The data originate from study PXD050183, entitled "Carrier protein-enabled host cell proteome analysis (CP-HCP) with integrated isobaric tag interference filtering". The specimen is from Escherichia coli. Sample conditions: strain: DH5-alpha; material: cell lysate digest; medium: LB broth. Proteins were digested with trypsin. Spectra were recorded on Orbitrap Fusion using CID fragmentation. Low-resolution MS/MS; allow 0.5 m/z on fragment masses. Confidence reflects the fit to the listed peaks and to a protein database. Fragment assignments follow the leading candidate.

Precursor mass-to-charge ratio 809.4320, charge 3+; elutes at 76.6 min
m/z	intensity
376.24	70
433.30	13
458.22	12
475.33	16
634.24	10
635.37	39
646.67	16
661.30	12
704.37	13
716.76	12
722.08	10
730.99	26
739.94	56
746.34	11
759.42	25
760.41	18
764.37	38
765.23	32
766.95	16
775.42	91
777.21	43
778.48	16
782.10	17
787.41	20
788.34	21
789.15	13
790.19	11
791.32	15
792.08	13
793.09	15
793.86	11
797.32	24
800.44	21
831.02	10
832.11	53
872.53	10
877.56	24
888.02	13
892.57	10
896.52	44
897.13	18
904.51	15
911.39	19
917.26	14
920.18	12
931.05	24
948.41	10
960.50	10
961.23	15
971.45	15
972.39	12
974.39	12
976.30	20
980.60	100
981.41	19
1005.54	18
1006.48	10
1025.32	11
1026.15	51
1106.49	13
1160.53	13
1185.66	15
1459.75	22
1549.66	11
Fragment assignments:
376.24: y1 +K[TMT6plex]
475.33: y2 +V
635.37: y3 +C[Carbamidomethyl]
764.37: y4 +E
877.56: y5 +L
948.41: y6 +A
778.48: b5
892.57: b6 +N
1005.54: b7 +I
704.37: b11^2
739.94: b12^2 +A
1549.66: b13 +A
775.42: b13^2
832.11: b14^2 +L
896.52: b15^2 +E
1026.15: b17^2 +C[Carbamidomethyl]V
730.99: b12-H2O^2
1006.48: b7 13C
Possible identities:
1. [TMT6plex]-ALSYNNIADTDAALEC[Carbamidomethyl]VK[TMT6plex] [0.99]
Formula: C99[13C]8H174N24[15N]2O35S | Monoisotopic mass: 2425.2565 Da | Precursor error: +7.3 ppm | Bond coverage: 10 of 17 | Protein match: Bifunctional purine biosynthesis protein PurH (purH, Q8X611) | Position in protein: 259-276 | Organism: Escherichia coli | Order not shown by the fragments: A1-N5, A8-D11